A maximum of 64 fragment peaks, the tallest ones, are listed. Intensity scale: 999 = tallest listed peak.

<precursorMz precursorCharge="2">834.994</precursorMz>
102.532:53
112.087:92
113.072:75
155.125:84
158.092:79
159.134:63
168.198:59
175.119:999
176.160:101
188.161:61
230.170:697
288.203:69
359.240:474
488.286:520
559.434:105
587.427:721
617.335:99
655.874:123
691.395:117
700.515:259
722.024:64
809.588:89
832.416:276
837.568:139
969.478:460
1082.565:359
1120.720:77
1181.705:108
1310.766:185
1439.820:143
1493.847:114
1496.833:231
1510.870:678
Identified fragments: 112.087 is immonium R-NH3 | 158.092 is y1-NH3 | 175.119 is y1 | 230.170 is cleaved tag | 288.203 is y2 | 359.240 is y3 | 488.286 is y4 | 559.434 is a1 | 587.427 is b1 | 617.335 is y5 | 655.874 is b7++ | 691.395 is b8++ | 700.515 is b2 | 809.588 is a3 | 832.416 is y7 | 837.568 is b3 | 969.478 is y8 | 1082.565 is y9 | 1181.705 is b6 | 1310.766 is b7
Shortlist: {"(+229.16)-K(+229.16)IHSQEEALR": "99%"}
Chemical formula: C67[13C]8H127N19[15N]2O21 | Explained intensity: 77% | Bonds covered: 8 of 9 | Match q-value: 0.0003 | Neutral mass: 1667.973 Da

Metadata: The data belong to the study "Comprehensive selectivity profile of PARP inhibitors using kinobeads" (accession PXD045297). Sample organism: Homo sapiens. Kinobeads competition pull-down with PARP inhibitors (olaparib, talazoparib, niraparib) in a lysate mix of human cell lines and placenta, in a 9-point dose-response with TMT quantification. The aim is to find kinase off-targets of each inhibitor. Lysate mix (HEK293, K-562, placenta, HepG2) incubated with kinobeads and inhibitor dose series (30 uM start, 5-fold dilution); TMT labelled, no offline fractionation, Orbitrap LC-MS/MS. Conditions of this sample: material: lysate mix of HEK293, K-562, HepG2 cells and placenta; method: kinobeads pull-down, TMT labelled. Digestion protease: trypsin.